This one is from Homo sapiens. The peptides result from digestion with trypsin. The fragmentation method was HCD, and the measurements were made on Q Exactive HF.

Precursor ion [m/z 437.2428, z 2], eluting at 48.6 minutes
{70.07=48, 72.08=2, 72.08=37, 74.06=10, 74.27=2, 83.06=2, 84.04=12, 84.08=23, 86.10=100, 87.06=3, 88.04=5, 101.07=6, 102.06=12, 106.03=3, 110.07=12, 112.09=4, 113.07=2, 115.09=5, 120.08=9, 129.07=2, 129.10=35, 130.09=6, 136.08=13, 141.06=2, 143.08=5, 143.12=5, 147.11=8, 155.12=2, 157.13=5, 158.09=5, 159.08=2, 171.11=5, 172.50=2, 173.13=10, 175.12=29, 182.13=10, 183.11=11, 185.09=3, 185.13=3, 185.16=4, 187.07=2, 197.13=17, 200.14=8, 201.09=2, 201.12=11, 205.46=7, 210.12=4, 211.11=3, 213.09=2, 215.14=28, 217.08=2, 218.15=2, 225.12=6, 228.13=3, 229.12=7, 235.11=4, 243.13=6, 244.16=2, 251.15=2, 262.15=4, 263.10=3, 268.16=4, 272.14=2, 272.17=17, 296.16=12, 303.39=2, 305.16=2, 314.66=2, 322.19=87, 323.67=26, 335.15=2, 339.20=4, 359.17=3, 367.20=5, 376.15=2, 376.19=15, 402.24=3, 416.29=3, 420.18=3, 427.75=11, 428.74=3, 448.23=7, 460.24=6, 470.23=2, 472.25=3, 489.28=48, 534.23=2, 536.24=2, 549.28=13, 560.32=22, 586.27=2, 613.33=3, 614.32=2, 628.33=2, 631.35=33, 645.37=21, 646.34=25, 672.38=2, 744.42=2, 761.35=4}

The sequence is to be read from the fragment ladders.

The neutral mass is 872.471 Da for the 2+ precursor at m/z 437.2428.

y series, C-terminal residue first, counted from water plus a proton (19.018):
y1 175.12: +156.10 = R
y2 262.15: +87.03 = S
y3 376.19: +114.04 = N
y4 489.28: +113.09 = L/I
y5 560.32: +71.04 = A
y6 631.35: +71.03 = A
From the end of the y ladder to the whole peptide (MH+): 242.13 = maybe E + L/I, or K + N; order not shown

The steps fix (242.13 Da)AALNSR, where a mass stands for residues that they leave open. Leu and Ile weigh the same, so both are written L.

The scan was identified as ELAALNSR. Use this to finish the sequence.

Gap 242.13 -> EL (242.127)
Calculated mass 872.472 Da; observed 872.471 Da.

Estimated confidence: confident
Peaks accounted for: 84.04: E-18 immonium, 86.10: L/I immonium, 87.06: N immonium, 102.06: a1, 112.09: R-17 immonium, 158.09: y1-17, 175.12: y1, 215.14: a2, 225.12: b2-18, 243.13: b2, 262.15: y2, 296.16: b3-18, 359.17: y3-17, 367.20: b4-18, 376.19: y3, 428.74: precursor-17^2, 472.25: y4-17, 489.28: y4, 560.32: y5, 614.32: y6-17, 631.35: y6